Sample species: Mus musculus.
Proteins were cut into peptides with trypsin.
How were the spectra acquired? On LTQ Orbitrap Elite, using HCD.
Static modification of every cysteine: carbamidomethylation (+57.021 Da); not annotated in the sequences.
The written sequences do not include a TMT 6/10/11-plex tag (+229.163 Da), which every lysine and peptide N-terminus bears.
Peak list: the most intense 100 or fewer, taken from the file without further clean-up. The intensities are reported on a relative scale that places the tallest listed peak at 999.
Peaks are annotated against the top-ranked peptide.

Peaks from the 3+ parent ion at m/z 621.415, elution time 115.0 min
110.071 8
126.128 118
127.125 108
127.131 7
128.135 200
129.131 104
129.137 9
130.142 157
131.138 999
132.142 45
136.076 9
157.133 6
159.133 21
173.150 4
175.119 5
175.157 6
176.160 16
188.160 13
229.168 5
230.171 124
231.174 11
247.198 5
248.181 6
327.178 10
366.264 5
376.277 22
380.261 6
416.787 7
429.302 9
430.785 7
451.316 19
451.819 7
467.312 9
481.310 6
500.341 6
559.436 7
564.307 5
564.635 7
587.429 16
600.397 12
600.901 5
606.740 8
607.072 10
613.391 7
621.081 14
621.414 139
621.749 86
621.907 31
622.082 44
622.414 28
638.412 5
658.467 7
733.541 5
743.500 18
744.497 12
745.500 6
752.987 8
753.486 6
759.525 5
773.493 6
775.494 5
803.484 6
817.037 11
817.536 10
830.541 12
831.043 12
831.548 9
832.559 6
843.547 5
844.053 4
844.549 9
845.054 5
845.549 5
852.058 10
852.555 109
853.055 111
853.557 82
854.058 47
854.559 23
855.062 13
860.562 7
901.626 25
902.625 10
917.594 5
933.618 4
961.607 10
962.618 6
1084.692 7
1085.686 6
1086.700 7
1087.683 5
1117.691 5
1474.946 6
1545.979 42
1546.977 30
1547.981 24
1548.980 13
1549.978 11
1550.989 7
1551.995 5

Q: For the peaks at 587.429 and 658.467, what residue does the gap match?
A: The two peaks differ by 71.038; this matches alanine (A), residue mass 71.037.

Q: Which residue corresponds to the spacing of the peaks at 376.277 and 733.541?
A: It works out to 357.264, which fits lysine (K) with a TMT 6/10/11-plex tag (residue mass 357.258).

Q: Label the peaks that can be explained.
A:
reporter ion 126.128
reporter ion 127.125
reporter ion 127.131
reporter ion 128.135
reporter ion 129.131
reporter ion 129.137
reporter ion 130.142
reporter ion 131.138
reporter ion iso1 132.142
tag ion 230.171
tag ion iso1 231.174
y1 376.277
b3++ 380.261
b4++ 430.785
y4++ 451.316
y4++ iso1 451.819
b5++ 481.310
a1 559.436
b1 587.429
prec+++ 621.414
prec+++ iso1 621.749
prec+++ iso2 622.082
prec+++ iso3 622.414
y8++ 638.412
b2 658.467
y2 733.541
b4 860.562
y4 901.626
y4 iso1 902.625
a5 933.618
b5 961.607
b5 iso1 962.618
y6-NH3 1086.700

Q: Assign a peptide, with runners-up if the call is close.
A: KATTTPAKK
Confidence in the match: 99%

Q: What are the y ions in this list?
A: y1, y2, y4 and y8.

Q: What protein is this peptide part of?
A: Nucleolin (Ncl, P09405), residues 55 to 63.

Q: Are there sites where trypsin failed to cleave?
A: The number of missed sites is 2: after K1 and K8.